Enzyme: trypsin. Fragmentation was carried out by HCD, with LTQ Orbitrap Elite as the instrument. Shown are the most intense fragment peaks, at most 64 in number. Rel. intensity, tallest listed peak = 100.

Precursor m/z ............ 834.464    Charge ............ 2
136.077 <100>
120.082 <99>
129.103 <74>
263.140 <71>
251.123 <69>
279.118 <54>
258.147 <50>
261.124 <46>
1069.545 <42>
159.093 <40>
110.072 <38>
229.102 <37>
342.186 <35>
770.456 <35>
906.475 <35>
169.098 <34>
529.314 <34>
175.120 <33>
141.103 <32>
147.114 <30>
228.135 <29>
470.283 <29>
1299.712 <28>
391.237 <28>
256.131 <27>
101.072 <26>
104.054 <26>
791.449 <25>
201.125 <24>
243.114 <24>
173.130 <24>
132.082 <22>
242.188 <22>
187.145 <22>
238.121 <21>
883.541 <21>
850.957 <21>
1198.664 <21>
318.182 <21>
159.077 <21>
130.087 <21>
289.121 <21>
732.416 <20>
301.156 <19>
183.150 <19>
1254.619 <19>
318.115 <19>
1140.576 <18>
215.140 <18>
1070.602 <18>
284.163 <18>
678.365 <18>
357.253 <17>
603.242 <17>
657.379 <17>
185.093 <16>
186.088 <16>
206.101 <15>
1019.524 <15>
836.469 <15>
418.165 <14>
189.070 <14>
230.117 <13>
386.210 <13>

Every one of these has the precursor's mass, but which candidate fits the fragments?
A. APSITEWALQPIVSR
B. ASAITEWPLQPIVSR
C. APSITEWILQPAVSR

C
Match counts for b and y ions: 6 for A, 3 for B and 8 for C.

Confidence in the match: firm, 99%
Assigned peaks: 101.072 immonium Q, 141.103 a2, 159.093 immonium W, 169.098 b2, 175.120 y1, 228.135 a3, 238.121 b3-H2O, 256.131 b3, 529.314 y5, 770.456 y7, 883.541 y8, 1198.664 y10, 1299.712 y11